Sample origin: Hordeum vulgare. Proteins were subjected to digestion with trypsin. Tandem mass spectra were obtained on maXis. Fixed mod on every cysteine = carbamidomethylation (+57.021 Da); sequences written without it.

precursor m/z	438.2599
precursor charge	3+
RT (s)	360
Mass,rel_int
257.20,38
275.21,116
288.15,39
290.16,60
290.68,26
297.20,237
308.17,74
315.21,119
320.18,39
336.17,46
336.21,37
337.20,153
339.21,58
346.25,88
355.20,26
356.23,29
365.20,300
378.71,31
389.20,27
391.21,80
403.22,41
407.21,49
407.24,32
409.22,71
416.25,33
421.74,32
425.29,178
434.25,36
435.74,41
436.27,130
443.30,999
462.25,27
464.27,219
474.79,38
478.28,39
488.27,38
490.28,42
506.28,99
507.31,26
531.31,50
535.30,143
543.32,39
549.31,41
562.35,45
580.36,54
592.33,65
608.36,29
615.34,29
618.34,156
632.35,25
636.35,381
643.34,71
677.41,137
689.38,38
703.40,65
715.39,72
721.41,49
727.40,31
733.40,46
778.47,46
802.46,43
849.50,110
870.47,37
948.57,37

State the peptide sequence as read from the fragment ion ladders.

The precursor is at m/z 438.2599, its charge is 3+, and its neutral mass is 1311.758 Da.

Start at 19.018 (water plus a proton) and follow the y series from the C-terminus:
y2 275.21: +256.19 = tentatively K + K
y3 346.25: +71.04 = A
y4 443.30: +97.05 = P
y5 580.36: +137.06 = H
y6 677.41: +97.05 = P
y7 778.47: +101.06 = T
y8 849.50: +71.03 = A
y9 948.57: +99.07 = V
End of the y ladder to MH+: 364.20 = unidentified residues

Reading the b ions from the N-terminus, with a proton (1.007) as the start:
b(n) 365.20: +364.19 = unidentified residues
b(n) 464.27: +99.07 = V
b(n) 535.30: +71.03 = A
b(n) 636.35: +101.05 = T
b(n) 733.40: +97.05 = P
b(n) 870.47: +137.07 = H

Putting the steps together: [364.19 Da]VATPHPA[256.19 Da]. This is not a full sequence.

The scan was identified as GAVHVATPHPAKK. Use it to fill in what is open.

The gap of 364.19 is GAVH, calculated 364.186.
The gap of 256.19 is KK, calculated 256.190.
Its calculated mass is 1311.741 Da, and the precursor gives 1311.758.

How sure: 0.99
Assignments: {"y2": 275.21, "y5++": 290.68, "PAK internal": 297.20, "AVH internal": 308.17, "TPH internal": 336.17, "VHV internal": 336.21, "a4": 337.20, "y6++": 339.21, "y3": 346.25, "b4": 365.20, "PHPA internal": 403.22, "ATPH internal": 407.21, "AVHV internal": 407.24, "HVAT internal": 409.22, "y8-H2O++": 416.25, "y4-H2O": 425.29, "b9++": 435.74, "a5": 436.27, "y4": 443.30, "b5": 464.27, "y9++": 474.79, "a6": 507.31, "PHPAK internal": 531.31, "b6": 535.30, "y10++": 543.32, "y5": 580.36, "a7": 608.36, "b7-H2O": 618.34, "b7": 636.35, "y6": 677.41, "b8-H2O": 715.39, "b8": 733.40, "y7": 778.47, "y8": 849.50, "b9": 870.47, "y9": 948.57}